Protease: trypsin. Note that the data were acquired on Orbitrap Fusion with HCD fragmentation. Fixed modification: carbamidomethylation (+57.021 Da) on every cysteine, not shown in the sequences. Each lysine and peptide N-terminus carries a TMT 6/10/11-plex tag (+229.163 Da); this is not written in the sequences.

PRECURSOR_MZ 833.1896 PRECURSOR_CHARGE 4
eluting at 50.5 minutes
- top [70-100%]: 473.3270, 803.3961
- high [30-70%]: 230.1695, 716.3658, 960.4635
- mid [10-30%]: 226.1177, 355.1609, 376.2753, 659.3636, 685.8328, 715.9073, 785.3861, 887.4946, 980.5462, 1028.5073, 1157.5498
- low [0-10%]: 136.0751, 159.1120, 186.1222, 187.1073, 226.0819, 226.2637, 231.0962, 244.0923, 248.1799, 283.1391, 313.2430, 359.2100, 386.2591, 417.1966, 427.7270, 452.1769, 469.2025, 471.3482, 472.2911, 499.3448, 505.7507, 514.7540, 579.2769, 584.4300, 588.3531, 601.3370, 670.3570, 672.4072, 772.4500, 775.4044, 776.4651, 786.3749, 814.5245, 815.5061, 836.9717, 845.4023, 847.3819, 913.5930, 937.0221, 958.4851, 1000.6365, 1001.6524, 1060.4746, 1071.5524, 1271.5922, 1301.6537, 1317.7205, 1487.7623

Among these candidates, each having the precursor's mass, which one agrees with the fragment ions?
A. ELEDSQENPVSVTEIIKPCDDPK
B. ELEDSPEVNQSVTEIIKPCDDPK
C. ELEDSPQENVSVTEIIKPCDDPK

C, i.e. ELEDSPQENVSVTEIIKPCDDPK.

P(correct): 99%
Identified fragments: 376.28 (y1+ +K); 473.33 (y2+ +P); 588.35 (y3+ +D); 960.46 (y6+ +PCD); 1317.72 (y7+ +K); 659.36 (y7++); 715.91 (y8++ +I); 772.45 (y9++ +I); 836.97 (y10++ +E); 887.49 (y11++ +T); 937.02 (y12++ +V); 980.55 (y13++ +S); 359.21 (b1+ +E); 472.29 (b2+ +L); 601.34 (b3+ +E); 716.37 (b4+ +D); 803.40 (b5+ +S); 1028.51 (b7+ +PQ); 1157.55 (b8+ +E); 1271.59 (b9+ +N); 845.40 (y5-H2O+); 785.39 (b5-H2O+); 775.40 (a5+); 159.11 (int VS-CO); 187.11 (int VS); 226.08 (int EN-H2O); 226.12 (int PQ); 231.10 (int TE); 244.09 (int EN); 355.16 (int PQE); 417.20 (int SVTE); 469.20 (int PQEN); 471.35 (int IK); 584.43 (int IIK); 230.17 (cleaved tag)